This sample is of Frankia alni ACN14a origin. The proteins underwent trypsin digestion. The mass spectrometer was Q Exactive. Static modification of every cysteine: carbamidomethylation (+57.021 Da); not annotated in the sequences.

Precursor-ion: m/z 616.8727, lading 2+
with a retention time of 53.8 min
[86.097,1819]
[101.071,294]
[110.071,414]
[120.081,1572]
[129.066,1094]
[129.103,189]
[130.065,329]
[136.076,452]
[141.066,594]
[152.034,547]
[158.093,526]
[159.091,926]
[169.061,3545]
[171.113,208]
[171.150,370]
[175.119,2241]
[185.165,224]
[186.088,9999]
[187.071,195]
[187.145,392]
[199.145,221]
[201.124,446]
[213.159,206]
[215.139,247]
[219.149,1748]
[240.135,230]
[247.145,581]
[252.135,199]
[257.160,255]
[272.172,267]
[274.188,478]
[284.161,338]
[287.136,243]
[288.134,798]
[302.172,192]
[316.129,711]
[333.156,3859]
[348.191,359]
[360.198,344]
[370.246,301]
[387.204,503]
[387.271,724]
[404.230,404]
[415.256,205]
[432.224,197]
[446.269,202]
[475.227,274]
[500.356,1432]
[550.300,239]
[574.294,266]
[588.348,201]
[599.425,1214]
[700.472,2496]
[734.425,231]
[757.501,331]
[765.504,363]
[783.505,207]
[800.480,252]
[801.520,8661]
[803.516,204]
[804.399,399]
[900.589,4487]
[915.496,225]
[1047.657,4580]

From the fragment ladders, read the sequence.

Precursor record: m/z 616.8727 | charge 2+ | neutral mass 1231.731 Da.

y ions: C-terminus first, starting mass water plus a proton (19.018):
y1 175.119: +156.101 = R
y2 274.188: +99.069 = V
y3 387.271: +113.083 = L/I
y4 500.356: +113.085 = L/I
y5 599.425: +99.069 = V
y6 700.472: +101.047 = T
y7 801.520: +101.048 = T
y8 900.589: +99.069 = V
y9 1047.657: +147.068 = F
From: last y ion; to: whole peptide (MH+); difference: 185.08 = maybe A + N, or G + Q; order not shown

For the b series, read from the N-terminus and start from a proton (1.007):
b2 186.088: +185.081 = maybe A + N, or G + Q; order not shown
b3 333.156: +147.068 = F
b4 432.224: +99.068 = V

What the steps support is [185.081 Da]FVTTVLLVR; they leave the rest open. L stands for leucine or isoleucine, which have the same mass.

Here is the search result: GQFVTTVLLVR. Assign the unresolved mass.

- GQ: calculated 185.080, observed 185.081
The peptide's calculated mass is 1231.729 Da.

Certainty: 99%
Ion assignments: 175.119 = y1 | 274.188 = y2 | 387.271 = y3 | 500.356 = y4 | 599.425 = y5 | 700.472 = y6 | 801.520 = y7 | 900.589 = y8 | 1047.657 = y9 | 186.088 = b2 | 333.156 = b3 | 432.224 = b4 | 257.160 = y2-NH3 | 370.246 = y3-NH3 | 783.505 = y7-H2O | 169.061 = b2-NH3 | 316.129 = b3-NH3 | 158.093 = a2 | 404.230 = a4 | 185.165 = int(VL-CO) | 201.124 = int(VT) | 213.159 = int(VL) | 219.149 = int(FV-CO) | 247.145 = int(FV) | 284.161 = int(VTT-H2O) | 302.172 = int(VTT) | 348.191 = int(FVT) | 415.256 = int(TTVL) | 86.097 = imm L/I | 101.071 = imm Q | 120.081 = imm F
Probably co-isolated: HVAELIAPTLGWDVTAR, charge 3, m/z 617.00; its peaks: 446.269 = y4 | 550.300 = b5 | 734.425 = b7 | 804.399 = y7